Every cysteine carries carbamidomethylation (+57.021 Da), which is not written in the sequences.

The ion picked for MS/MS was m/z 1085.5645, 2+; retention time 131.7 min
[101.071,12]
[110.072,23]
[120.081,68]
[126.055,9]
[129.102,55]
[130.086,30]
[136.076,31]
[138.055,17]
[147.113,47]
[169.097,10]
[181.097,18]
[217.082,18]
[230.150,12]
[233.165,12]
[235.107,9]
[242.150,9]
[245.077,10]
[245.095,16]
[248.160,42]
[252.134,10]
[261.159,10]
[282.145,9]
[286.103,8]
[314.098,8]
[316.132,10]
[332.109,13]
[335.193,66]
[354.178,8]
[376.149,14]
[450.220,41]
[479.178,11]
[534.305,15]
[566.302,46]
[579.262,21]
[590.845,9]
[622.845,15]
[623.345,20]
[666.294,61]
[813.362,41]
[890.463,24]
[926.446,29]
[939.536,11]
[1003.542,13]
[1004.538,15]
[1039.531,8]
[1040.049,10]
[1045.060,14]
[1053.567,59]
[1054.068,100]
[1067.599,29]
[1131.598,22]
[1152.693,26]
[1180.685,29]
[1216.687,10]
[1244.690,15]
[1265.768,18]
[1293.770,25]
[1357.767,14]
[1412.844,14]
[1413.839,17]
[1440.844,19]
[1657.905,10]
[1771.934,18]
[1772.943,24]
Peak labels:
- 101.071: Imm-Q
- 120.081: Imm-F
- 129.102: y1-H2O
- 130.086: y1-NH3
- 147.113: y1
- 169.097: int(PA)
- 181.097: b2-CH4SO
- 217.082: int(SE)
- 230.150: y2-H2O
- 233.165: int(FL-CO)
- 235.107: int(FS)
- 242.150: int(LQ)
- 245.077: int(ED)
- 245.095: b2
- 248.160: y2
- 252.134: b3-CH4SO
- 261.159: int(FL)
- 314.098: int(SED-H2O)
- 316.132: b3
- 332.109: int(SED)
- 335.193: y3
- 450.220: y4
- 479.178: int(FSED)
- 566.302: b10²⁺
- 579.262: y5
- 622.845: b11²⁺
- 623.345: b11²⁺ 13C
- 666.294: y6
- 813.362: y7
- 890.463: b8
- 926.446: y8
- 939.536: b9-CH4SO
- 1003.542: b9
- 1004.538: b9 13C
- 1039.531: y9
- 1053.567: precursor-CH4SO²⁺
- 1054.068: precursor-CH4SO²⁺ 13C
- 1067.599: b10-CH4SO
- 1131.598: b10
- 1180.685: b11-CH4SO
- 1216.687: a11
- 1244.690: b11
- 1293.770: b12-CH4SO
- 1357.767: b12
- 1440.844: b13-CH4SO
- 1771.934: b16-CH4SO
- 1772.943: b16-CH4SO 13C
Putative IDs:
* M(+15.99)PAFLRSALQILFSEDSTK [very high]
Theoretical neutral mass: 2169.1140 Da
Precursor mass error: +0.2 ppm
Intensity explained: 82%
Protein: U3 small nucleolar RNA-associated protein 4 homolog (UTP4, Q969X6)
Observed mass: 2169.114 Da
Stretches of unproven order: M1-P2, F4-A8

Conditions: Sampled organism(s): Homo sapiens. The technique used to fragment the peptides was HCD.